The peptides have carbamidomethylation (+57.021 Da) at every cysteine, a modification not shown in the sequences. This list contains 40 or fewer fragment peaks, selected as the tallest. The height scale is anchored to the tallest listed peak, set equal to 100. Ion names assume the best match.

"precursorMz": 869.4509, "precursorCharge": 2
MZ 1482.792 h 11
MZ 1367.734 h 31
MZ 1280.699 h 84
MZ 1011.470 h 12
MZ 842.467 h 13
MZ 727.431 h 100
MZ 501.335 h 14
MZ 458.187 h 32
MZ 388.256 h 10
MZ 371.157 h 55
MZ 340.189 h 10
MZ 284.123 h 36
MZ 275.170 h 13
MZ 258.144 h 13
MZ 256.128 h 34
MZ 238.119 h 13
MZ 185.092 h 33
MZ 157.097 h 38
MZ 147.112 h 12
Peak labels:
727.431	y6
1280.699	y11
371.157	b4
157.097	a2
284.123	internal-PAD
256.128	b3
185.092	b2
458.187	b5
1367.734	y12
501.335	y4
275.170	y2
258.144	y2-NH3
842.467	y7
238.119	b3-H2O
147.112	y1
1011.470	b10
1482.792	y13
388.256	y3
Interpretation: SPADSPLDLDPELLQK
ID confidence: 0.99
Molecular formula: C76H124N18O28 | Calculated mass: 1736.8832 Da | Bonds covered: 10 of 15 | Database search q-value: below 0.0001 | From protein: Arginine--tRNA ligase (argS, A0AAJ5SH36) | Precursor neutral mass: 1736.887 Da | Residues the ladder does not order: S1-P2, P6-L9, P11-E12

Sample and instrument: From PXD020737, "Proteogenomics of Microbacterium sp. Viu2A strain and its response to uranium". The sample was obtained from Microbacterium sp. The sample: strain: Viu2A. The digest was prepared with trypsin. Instrument of acquisition: Q Exactive HF.